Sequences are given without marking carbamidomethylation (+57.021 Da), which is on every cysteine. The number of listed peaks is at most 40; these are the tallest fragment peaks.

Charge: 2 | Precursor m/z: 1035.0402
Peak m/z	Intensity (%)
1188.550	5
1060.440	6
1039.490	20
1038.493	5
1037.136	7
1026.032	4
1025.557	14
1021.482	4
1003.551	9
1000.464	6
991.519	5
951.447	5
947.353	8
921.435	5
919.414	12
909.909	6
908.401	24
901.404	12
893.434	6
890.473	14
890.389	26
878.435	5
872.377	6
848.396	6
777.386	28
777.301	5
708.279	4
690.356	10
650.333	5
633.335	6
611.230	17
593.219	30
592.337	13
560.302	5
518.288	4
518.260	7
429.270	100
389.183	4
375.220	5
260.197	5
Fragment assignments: y2 at 260.197 | y3 at 375.220 | y6 at 560.302 | p-H2O++ at 1026.032
Sequence: DTTLASVEELHTLVGGADIK, about even
Precursor neutral mass: 2068.066 Da

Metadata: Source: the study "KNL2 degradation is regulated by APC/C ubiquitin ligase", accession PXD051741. This one is from Arabidopsis thaliana. Conditions of this sample: extract: IgG bead affinity purification, in-gel tryptic digest. Peptides were generated by digestion with trypsin. Which instrument? maXis.